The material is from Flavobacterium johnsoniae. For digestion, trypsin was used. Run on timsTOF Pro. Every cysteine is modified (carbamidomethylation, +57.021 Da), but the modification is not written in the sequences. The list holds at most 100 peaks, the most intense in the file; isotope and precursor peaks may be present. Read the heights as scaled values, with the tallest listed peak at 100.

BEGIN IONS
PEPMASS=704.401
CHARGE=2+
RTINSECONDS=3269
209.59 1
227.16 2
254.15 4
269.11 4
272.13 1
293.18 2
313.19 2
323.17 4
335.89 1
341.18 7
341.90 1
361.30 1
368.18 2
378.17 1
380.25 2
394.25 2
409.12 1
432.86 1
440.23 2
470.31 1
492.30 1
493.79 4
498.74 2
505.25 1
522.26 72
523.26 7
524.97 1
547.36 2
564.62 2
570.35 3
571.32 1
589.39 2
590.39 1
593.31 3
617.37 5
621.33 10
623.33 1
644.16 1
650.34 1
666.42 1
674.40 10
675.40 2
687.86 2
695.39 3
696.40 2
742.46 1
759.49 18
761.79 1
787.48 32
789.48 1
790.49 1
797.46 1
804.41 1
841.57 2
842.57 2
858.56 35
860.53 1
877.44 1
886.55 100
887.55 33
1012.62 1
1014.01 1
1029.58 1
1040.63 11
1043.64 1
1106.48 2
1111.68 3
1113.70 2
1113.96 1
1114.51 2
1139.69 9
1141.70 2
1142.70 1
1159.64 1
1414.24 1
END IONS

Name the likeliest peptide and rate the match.
RLSIFGIVPGVSY
Confidence in the match: 0.99

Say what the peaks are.
269.11 y2; 341.18 internal PGVS; 368.18 y3; 394.25 b7 2+; 470.31 b4; 522.26 y5; 523.26 y5 isotope; 570.35 b11 2+; 589.39 a5; 590.39 a5 isotope; 617.37 b5; 621.33 y6; 674.40 b6; 675.40 b6 isotope; 695.39 parent-H2O 2+; 759.49 a7; 787.48 b7; 858.56 a8; 886.55 b8; 887.55 b8 isotope; 1040.63 b10; 1139.69 b11